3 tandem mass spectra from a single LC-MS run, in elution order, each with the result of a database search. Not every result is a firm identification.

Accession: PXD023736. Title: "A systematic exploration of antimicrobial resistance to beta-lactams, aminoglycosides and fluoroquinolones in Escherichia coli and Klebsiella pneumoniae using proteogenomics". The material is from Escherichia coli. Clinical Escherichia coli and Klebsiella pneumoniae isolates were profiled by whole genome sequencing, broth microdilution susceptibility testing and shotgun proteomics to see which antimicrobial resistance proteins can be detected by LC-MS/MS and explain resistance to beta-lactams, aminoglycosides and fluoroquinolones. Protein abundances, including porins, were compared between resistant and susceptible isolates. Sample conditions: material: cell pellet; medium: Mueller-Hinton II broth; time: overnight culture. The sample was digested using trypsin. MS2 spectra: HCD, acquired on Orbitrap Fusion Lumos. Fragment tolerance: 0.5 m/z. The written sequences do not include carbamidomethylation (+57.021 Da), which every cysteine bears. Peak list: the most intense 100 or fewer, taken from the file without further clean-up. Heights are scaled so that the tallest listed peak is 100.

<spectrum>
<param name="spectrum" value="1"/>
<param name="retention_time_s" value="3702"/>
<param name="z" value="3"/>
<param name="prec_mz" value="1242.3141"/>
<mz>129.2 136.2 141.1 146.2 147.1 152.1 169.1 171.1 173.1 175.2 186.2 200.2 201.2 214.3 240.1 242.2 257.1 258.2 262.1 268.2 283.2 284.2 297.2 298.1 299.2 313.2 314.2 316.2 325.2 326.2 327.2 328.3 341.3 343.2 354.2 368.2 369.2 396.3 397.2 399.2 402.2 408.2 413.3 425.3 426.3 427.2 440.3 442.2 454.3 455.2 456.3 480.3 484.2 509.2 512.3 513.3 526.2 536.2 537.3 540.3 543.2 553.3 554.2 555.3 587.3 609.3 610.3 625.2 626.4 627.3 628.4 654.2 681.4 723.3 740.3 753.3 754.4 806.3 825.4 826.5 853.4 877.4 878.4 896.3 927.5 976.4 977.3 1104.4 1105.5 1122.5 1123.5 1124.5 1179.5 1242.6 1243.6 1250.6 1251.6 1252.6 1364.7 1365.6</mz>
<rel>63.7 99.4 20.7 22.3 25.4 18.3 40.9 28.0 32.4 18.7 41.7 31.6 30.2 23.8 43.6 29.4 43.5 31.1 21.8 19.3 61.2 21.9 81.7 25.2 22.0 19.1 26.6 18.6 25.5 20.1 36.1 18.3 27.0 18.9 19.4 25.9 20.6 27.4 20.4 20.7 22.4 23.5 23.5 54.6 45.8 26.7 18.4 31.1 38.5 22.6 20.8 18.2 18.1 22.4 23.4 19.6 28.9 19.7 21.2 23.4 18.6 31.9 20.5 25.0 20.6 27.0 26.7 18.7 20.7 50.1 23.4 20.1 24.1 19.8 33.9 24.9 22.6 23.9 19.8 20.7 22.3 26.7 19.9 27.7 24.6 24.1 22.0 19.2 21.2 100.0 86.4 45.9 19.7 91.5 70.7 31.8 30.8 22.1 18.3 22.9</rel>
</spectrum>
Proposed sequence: no confident match

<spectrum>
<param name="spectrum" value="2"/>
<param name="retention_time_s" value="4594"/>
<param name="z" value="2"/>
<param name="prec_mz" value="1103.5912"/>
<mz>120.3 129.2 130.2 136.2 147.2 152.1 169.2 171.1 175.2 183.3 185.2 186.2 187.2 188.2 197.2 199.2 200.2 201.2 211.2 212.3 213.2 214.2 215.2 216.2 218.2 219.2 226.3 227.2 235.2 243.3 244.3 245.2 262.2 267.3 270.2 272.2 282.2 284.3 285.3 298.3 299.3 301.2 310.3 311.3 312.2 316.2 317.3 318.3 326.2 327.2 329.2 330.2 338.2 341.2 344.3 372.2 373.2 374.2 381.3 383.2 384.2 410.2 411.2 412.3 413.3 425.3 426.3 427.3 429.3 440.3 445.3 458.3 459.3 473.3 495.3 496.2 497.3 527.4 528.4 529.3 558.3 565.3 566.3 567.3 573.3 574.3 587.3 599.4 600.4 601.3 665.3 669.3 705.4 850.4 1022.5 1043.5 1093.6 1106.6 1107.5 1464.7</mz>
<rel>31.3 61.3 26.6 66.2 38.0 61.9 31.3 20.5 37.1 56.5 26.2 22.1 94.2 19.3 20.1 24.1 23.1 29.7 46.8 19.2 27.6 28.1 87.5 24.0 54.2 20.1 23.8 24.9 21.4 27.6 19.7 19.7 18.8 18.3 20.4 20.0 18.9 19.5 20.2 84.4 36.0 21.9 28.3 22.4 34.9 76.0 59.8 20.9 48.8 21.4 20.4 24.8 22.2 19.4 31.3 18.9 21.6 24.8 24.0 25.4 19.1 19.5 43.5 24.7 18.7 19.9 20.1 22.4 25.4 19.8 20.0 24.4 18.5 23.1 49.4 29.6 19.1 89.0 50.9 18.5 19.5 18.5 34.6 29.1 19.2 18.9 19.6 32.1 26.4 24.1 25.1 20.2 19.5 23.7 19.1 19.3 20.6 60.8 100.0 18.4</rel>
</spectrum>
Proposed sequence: no peptide assigned

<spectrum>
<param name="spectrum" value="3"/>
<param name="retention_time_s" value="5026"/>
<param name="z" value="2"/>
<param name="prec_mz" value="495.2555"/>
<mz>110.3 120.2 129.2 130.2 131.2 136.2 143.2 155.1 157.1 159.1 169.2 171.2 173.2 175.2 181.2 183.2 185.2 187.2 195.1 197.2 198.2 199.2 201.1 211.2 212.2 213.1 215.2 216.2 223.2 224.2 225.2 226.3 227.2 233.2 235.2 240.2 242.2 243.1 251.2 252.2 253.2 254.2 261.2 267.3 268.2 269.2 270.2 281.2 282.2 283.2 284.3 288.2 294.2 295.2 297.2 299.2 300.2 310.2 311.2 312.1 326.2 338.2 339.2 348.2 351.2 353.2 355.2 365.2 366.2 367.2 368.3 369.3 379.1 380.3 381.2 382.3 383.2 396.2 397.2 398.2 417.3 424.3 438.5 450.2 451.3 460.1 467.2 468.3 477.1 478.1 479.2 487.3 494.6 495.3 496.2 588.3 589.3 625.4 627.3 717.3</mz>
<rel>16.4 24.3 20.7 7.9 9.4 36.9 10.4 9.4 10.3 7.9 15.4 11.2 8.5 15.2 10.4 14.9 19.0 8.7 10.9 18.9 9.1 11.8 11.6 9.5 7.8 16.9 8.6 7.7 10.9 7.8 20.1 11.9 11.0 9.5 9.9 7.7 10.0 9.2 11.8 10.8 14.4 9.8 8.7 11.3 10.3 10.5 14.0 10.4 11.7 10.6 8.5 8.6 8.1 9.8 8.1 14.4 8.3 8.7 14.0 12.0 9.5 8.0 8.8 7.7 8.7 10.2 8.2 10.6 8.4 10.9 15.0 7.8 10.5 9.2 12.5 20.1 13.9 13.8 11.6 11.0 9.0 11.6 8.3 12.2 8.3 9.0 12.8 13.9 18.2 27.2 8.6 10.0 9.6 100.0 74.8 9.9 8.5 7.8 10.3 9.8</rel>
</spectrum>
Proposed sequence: not identified